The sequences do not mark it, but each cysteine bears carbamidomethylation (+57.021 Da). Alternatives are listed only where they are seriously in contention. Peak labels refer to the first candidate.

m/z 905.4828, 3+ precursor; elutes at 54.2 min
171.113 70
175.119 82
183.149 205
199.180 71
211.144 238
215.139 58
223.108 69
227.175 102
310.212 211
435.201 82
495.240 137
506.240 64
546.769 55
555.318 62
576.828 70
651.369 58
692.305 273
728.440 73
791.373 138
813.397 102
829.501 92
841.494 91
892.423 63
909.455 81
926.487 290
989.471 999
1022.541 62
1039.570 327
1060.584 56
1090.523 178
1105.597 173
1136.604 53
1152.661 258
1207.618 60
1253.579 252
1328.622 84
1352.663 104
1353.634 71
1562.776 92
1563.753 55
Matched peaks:
- y3 +CQK, 435.201
- y4 +A, 506.240
- y6 +GE, 692.305
- y7 +V, 791.373
- y8 +T, 892.423
- y9 +P, 989.471
- y9^2+, 495.240
- y10 +T, 1090.523
- y11 +Y, 1253.579
- y12 +V, 1352.663
- y14 +PI, 1562.776
- b2 +LL, 227.175
- b8, 926.487
- b9 +L, 1039.570
- b10 +L, 1152.661
- b6-NH3, 651.369
- b8-NH3, 909.455
- b9-NH3, 1022.541
- a2, 199.180
- internal LP-CO, 183.149
- internal LP, 211.144
- internal PIV, 310.212
Proposed sequence: LLIDNVEELLPIVYTPTVGEACQK (confidence 0.99)
Elemental formula: C122H200N28O39S | Matched intensity: 76% | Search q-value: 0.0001 | Order taken from the database: I3-E8, P11-I12, G19-E20, C22-K24

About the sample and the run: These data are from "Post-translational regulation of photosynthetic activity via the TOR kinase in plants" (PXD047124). The biological material was derived from Nicotiana benthamiana. The sample: material: leaf; treatment: biotin labelling; extract: streptavidin enrichment of biotinylated proteins. The proteins underwent trypsin digestion. Acquisition: HCD on Q Exactive.